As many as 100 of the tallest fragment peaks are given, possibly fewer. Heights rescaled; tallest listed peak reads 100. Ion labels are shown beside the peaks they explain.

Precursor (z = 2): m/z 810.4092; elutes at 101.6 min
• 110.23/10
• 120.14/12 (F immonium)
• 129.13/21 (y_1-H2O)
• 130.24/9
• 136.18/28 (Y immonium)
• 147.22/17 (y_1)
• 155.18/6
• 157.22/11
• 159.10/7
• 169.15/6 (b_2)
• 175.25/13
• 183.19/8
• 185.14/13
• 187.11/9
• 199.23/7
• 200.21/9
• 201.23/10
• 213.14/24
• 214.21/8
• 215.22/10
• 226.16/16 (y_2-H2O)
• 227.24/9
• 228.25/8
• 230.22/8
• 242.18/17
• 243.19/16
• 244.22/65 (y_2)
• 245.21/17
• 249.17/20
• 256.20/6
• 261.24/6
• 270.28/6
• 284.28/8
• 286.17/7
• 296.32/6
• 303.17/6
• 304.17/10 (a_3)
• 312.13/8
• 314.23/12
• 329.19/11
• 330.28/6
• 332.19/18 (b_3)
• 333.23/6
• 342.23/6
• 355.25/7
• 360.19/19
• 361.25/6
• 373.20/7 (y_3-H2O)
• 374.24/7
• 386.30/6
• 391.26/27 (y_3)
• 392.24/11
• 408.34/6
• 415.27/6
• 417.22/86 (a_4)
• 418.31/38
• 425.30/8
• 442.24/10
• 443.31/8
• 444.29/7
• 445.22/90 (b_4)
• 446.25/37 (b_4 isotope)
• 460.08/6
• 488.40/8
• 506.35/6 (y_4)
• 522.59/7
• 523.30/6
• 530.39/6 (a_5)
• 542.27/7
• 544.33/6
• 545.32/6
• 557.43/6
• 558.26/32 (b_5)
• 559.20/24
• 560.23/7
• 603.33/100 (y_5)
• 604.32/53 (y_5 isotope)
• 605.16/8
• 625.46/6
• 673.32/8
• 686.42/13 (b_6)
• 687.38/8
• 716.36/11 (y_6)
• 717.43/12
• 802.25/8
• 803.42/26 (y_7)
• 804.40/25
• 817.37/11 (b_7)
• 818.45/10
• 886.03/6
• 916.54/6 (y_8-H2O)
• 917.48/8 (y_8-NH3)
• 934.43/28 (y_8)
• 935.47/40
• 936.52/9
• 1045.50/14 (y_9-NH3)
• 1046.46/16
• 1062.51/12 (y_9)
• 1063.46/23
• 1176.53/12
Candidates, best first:
  (pyro)-QGYILQMSLPDFPK (0.99)
Chemical formula: C76H114N16O21S; Intensity explained: 50%; Neutral mass: 1618.804 Da

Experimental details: Recorded for this sample: organism: Salmonella enterica serovar Typhimurium; material: cells; medium: M9CA medium with glucose. The protein sample was treated with trypsin for digestion. Run on Orbitrap Fusion Lumos. Expect fragment mass errors of up to 0.5 m/z.